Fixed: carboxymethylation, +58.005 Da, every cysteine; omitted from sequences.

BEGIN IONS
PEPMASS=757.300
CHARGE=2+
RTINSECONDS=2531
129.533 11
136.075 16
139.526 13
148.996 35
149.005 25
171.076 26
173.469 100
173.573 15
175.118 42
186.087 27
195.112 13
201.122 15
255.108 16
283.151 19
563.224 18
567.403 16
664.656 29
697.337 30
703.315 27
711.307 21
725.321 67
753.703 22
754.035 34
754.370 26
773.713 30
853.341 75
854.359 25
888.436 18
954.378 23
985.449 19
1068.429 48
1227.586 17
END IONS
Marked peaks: {"186.087": "b2", "853.341": "y7", "954.378": "y8", "1068.429": "y9"}
Candidate: GQCVNTPGDFECK
Probability correct: 0.90
Modifications: only the fixed ones | Formula: C61H92N16O25S2 | Calculated mass: 1512.5861 Da | Share of listed intensity explained: 19% | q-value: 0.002 | Neutral mass: 1512.585 Da

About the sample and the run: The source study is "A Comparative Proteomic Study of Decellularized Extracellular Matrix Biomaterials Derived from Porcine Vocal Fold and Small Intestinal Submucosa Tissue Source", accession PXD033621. The sample was taken from Sus scrofa. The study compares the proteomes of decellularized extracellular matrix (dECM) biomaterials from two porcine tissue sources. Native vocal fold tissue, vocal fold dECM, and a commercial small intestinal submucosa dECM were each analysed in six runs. The proteins underwent trypsin digestion. The peptides were measured on Orbitrap Fusion.